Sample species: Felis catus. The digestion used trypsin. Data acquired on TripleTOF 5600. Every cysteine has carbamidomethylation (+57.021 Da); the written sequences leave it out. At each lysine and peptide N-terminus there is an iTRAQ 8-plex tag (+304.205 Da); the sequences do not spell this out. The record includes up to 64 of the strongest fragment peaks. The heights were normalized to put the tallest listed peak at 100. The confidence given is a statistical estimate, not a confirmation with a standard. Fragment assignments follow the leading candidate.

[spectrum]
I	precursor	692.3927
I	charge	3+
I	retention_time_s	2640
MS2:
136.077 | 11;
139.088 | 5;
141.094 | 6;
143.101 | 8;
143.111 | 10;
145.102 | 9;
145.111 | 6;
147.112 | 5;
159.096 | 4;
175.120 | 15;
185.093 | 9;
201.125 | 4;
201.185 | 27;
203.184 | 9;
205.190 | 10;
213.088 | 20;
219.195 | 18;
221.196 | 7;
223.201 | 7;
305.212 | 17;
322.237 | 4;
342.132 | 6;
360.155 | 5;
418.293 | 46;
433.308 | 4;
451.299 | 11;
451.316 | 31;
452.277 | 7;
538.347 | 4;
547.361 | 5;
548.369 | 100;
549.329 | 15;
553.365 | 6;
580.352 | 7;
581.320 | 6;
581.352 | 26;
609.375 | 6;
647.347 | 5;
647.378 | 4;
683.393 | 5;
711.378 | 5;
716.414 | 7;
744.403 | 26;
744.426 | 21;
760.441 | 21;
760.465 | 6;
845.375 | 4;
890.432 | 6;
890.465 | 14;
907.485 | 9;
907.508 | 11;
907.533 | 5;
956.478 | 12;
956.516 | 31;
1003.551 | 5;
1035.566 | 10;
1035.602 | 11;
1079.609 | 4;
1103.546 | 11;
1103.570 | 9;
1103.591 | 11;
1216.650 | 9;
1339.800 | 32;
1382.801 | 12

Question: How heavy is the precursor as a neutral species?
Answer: Mass (neutral) 2074.156 Da, computed as (m/z − 1.00728) × 3.

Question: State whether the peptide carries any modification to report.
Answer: No, none to report.

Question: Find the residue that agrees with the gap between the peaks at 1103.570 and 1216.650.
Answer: Spacing 113.080 -> leucine or isoleucine (L/I), residue mass 113.084.

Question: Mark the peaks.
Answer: 451.316 y1, 548.369 y2, 760.441 y4, 418.293 b1, 581.352 b2, 744.426 b3, 956.516 b5, 1103.570 b6, 1216.650 b7, 433.308 y1-18, 553.365 a2, 360.155 internal PDF, 136.077 immonium Y, 305.212 whole tag

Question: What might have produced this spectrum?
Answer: IYYPDFIVPDPK, 99%